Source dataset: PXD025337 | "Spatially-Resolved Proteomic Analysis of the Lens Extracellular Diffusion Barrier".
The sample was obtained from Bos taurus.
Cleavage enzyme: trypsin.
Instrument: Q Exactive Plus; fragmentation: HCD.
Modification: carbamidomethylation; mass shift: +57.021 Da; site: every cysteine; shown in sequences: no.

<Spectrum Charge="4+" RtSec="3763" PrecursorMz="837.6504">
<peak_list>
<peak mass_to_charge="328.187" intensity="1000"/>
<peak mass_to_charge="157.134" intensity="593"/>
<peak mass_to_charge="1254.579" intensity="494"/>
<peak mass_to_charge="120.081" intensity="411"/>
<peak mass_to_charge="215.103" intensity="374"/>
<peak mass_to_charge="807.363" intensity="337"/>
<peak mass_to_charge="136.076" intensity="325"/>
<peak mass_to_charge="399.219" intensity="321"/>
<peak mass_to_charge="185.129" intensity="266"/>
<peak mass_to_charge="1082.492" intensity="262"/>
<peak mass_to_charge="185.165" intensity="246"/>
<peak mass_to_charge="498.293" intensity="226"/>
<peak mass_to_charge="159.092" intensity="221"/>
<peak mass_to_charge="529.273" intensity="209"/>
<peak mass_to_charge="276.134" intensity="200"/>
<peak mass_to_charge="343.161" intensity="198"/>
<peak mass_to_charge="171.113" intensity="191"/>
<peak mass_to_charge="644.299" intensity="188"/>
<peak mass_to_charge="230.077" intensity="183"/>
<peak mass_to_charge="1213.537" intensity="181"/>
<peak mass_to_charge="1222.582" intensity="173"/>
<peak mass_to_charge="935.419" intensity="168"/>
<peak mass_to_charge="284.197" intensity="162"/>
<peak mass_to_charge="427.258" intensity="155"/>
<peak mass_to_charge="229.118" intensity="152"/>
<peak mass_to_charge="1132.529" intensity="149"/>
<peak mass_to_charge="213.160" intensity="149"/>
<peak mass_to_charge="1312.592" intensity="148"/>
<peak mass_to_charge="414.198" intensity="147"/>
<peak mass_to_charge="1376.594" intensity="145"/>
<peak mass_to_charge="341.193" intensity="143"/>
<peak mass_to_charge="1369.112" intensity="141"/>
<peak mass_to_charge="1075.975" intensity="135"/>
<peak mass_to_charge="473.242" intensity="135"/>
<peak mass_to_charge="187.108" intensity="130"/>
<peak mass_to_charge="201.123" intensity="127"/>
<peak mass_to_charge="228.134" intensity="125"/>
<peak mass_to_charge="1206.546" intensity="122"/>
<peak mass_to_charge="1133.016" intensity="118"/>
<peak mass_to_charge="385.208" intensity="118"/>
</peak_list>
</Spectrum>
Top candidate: VDIVAINDPFIDLHYM(ox)VYMFQYDSTHGK, probability 98%
Calculated mass: 3346.5679 Da | Matched intensity: 85% | Precursor neutral mass: 3346.572 Da
Peak identities: 120.081 -> imm. F; 136.076 -> imm. Y; 157.134 -> internal-AI-CO; 171.113 -> internal-VA; 185.129 -> internal-AI; 185.165 -> internal-IV-CO; 187.108 -> a2; 201.123 -> internal-DI-CO; 213.160 -> internal-IV; 215.103 -> b2; 228.134 -> internal-IN; 229.118 -> internal-DI; 230.077 -> internal-ND; 276.134 -> internal-FQ; 284.197 -> internal-IVA; 328.187 -> b3; 341.193 -> y3; 343.161 -> internal-IND; 414.198 -> internal-AIND; 427.258 -> b4; 473.242 -> internal-DPFI; 498.293 -> b5; 529.273 -> y5; 644.299 -> y6; 807.363 -> y7; 935.419 -> y8; 1075.975 -> y17^2+; 1082.492 -> y9; 1213.537 -> y10; 1254.579 -> y20^2+; 1369.112 -> y22^2+; 1376.594 -> y11